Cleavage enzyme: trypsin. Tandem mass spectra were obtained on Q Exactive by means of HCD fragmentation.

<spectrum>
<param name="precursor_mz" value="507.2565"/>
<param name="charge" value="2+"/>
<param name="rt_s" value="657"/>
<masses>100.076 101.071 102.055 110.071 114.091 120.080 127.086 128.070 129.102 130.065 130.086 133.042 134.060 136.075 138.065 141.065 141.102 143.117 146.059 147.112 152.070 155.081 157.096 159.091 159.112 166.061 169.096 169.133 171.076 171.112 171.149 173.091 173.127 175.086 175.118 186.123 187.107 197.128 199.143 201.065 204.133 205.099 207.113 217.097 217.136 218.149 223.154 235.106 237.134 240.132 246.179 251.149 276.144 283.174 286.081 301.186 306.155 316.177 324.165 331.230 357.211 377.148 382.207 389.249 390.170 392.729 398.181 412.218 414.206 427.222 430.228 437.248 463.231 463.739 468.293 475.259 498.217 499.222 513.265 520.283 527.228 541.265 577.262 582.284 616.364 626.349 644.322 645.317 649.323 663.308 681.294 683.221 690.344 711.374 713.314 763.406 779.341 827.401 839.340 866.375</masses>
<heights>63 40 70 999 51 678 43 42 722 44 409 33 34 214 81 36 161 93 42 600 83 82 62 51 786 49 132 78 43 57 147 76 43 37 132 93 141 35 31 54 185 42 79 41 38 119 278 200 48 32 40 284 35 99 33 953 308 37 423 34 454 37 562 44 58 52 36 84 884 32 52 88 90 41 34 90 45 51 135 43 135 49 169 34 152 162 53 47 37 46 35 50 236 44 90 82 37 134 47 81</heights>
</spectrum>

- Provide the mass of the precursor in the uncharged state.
  It is 1012.498 Da, since (m/z − 1.00728) × 2 gives that value.

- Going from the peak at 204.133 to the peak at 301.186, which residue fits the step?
  With a residue mass of 97.053, proline (P) matches the gap of 97.053.

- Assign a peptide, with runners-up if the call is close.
  - SVHIM(+15.99)EPGK	very strong

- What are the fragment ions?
  102.055 [immonium E], 110.071 [immonium H], 127.086 [internal PG-CO], 129.102 [y1-H2O], 130.086 [y1-NH3], 147.112 [y1], 155.081 [internal PG], 159.112 [a2], 169.096 [b2-H2O], 186.123 [y2-H2O], 187.107 [b2], 204.133 [y2], 223.154 [internal HI-CO], 237.134 [internal VH], 251.149 [internal HI], 283.174 [y3-H2O], 301.186 [y3], 306.155 [b3-H2O], 324.165 [b3], 382.207 [y7-CH4SO^2+], 390.170 [internal IM(+15.99)E], 398.181 [internal HIM(+15.99)], 412.218 [y4-H2O], 414.206 [y7^2+], 430.228 [y4], 437.248 [b4], 463.739 [y8^2+], 475.259 [precursor-CH4SO^2+], 513.265 [y5-CH4SO], 520.283 [b5-CH4SO], 527.228 [internal HIM(+15.99)E], 577.262 [y5], 626.349 [y6-CH4SO], 649.323 [b6-CH4SO], 690.344 [y6], 763.406 [y7-CH4SO], 827.401 [y7]

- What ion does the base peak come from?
  mz=110.071; ion=immonium H; description=the immonium ion of histidine

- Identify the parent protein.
  Alpha-2-macroglobulin (LOC106612537, A0ABM3FAY5), residues 619 to 627 (not unique: other genes encoding it, 3).

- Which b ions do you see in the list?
  b2, b3 and b4.